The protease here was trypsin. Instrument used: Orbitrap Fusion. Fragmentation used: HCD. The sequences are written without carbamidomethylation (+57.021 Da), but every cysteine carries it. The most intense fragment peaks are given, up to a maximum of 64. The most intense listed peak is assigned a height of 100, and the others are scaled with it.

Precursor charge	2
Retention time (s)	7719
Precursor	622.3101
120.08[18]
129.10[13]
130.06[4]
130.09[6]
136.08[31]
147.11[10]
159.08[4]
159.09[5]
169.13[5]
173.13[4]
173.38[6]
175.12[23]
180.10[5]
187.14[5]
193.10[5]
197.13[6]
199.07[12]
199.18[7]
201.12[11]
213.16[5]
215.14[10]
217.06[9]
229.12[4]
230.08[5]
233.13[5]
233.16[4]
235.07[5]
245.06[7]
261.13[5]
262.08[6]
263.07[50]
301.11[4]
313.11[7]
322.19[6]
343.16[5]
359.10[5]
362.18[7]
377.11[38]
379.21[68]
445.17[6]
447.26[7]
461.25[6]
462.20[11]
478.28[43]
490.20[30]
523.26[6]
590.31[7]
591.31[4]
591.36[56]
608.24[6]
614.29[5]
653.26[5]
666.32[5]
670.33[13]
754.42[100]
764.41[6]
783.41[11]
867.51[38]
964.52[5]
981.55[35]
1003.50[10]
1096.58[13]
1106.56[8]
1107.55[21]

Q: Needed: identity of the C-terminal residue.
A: Arginine (R)

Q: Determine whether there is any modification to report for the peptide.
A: Yes - oxidation on M1.

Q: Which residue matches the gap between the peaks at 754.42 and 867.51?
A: The observed gap, 113.09, agrees with the residue mass of leucine or isoleucine (L/I), 113.08.

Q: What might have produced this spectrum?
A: M(ox)DNLYLVGFR (secure, 99%)

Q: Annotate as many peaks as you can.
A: 175.12: y1+; 322.19: y2+; 379.21: y3+; 478.28: y4+; 591.36: y5+; 754.42: y6+; 867.51: y7+; 981.55: y8+; 1096.58: y9+; 263.07: b2+; 377.11: b3+; 490.20: b4+; 653.26: b5+; 362.18: y3-NH3+; 461.25: y4-NH3+; 964.52: y8-NH3+; 199.07: b2-CH4SO+; 245.06: b2-H2O+; 313.11: b3-CH4SO+; 359.10: b3-H2O+; 235.07: a2+; 462.20: a4+; 590.31: precursor-CH4SO++; 213.16: int LV; 230.08: int DN; 343.16: int DNL; 120.08: immonium F; 136.08: immonium Y

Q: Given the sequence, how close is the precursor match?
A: Error in ppm: -0.8 (calculated m/z 622.3106).

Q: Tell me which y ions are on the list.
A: y1, y2, y3, y4, y5, y6, y7, y8 and y9.

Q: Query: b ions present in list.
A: b2, b3, b4 and b5.

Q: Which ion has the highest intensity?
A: m/z 754.42 is y6+: the last 6 residues (YLVGFR), charge 1+.